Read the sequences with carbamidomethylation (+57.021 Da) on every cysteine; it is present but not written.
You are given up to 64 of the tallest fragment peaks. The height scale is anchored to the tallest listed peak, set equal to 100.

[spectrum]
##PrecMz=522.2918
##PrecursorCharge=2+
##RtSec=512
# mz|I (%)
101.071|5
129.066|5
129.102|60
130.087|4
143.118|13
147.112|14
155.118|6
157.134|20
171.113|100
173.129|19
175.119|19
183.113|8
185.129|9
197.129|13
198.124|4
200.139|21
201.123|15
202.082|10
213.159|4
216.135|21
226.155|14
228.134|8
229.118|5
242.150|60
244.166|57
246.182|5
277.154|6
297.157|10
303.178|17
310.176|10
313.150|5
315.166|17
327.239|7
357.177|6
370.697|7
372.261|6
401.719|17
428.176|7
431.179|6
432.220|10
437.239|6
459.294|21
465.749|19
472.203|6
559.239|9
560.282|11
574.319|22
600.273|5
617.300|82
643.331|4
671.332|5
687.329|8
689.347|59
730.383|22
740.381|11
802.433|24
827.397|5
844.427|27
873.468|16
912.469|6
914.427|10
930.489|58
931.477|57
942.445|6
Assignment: IGALDDSKPK (secure)
Monoisotopic mass: 1042.5659 Da | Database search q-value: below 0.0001 | Neutral mass: 1042.569 Da | Order not shown by the fragments: none
Marked peaks:
- 101.071: GA-CO internal
- 129.066: GA internal
- 129.102: y1-H2O
- 130.087: y1-NH3
- 143.118: a2
- 147.112: y1
- 157.134: AL-CO internal
- 171.113: b2
- 185.129: AL internal
- 198.124: SK-H2O internal
- 216.135: SK internal
- 226.155: y2-H2O
- 229.118: LD internal
- 242.150: b3
- 244.166: y2
- 357.177: GALD internal
- 372.261: y3
- 401.719: y7^2
- 431.179: LDDS internal
- 437.239: y8^2
- 459.294: y4
- 465.749: y9^2
- 574.319: y5
- 671.332: y6-H2O
- 689.347: y6
- 802.433: y7
- 873.468: y8
- 930.489: y9
Another precursor seems to contribute: LSNLGQEQR (2+), giving y1 175.119, b2 201.123, y2 303.178, b3 315.166, y3 432.220, y4 560.282, y5 617.300, y6 730.383, y7 844.427

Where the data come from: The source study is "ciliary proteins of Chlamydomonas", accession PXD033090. This one is from Chlamydomonas reinhardtii. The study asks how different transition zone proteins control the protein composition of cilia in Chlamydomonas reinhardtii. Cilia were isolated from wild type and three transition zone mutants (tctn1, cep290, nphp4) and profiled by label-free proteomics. Conditions of this sample: strain: 21gr (CC-1690, mt+); genotype: wild type; material: cilia. Digestion was done with trypsin. Data were collected with HCD fragmentation on Q Exactive HF.